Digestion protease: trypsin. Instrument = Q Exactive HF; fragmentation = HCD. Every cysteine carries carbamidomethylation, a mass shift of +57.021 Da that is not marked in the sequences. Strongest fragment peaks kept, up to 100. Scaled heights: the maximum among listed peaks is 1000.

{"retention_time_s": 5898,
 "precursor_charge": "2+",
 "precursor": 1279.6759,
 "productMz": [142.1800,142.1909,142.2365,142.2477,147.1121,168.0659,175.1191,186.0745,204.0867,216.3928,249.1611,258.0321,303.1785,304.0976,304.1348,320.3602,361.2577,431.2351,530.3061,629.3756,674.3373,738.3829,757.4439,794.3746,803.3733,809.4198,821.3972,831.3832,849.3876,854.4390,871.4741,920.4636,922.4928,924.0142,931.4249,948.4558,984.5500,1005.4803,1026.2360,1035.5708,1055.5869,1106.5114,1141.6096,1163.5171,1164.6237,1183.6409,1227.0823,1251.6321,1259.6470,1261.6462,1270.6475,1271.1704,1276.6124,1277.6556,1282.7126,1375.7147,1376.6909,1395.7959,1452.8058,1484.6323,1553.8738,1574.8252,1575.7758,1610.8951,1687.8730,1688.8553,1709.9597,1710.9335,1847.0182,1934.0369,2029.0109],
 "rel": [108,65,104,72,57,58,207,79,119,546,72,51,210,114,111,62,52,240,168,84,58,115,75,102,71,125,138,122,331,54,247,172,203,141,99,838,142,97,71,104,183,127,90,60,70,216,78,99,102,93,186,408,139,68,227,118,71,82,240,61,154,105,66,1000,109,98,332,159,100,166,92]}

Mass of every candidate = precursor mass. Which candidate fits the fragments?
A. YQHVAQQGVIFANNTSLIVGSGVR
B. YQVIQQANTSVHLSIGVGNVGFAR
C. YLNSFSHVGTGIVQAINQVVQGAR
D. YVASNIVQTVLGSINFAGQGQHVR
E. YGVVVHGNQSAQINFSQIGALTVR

C, YLNSFSHVGTGIVQAINQVVQGAR.

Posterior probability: 0.99
Marked peaks:
- y1, 175.1191
- a2, 249.1611
- y3, 303.1785
- y4, 431.2351
- y5, 530.3061
- y6, 629.3756
- y7, 757.4439
- a7, 821.3972
- b7-H2O, 831.3832
- b7, 849.3876
- y8-NH3, 854.4390
- y8, 871.4741
- a8, 920.4636
- y18 2+, 924.0142
- b8-NH3, 931.4249
- b8, 948.4558
- y9, 984.5500
- b9, 1005.4803
- y10, 1055.5869
- b10, 1106.5114
- y22 2+, 1141.6096
- y11, 1183.6409
- prec-H2O 2+, 1270.6475
- prec-NH3 2+, 1271.1704
- b12, 1276.6124
- y12, 1282.7126
- b13, 1375.7147
- y13, 1395.7959
- y14, 1452.8058
- y15, 1553.8738
- b15, 1574.8252
- y16, 1610.8951
- b16, 1687.8730
- y17, 1709.9597
- y18, 1847.0182
- y19, 1934.0369
- b19, 2029.0109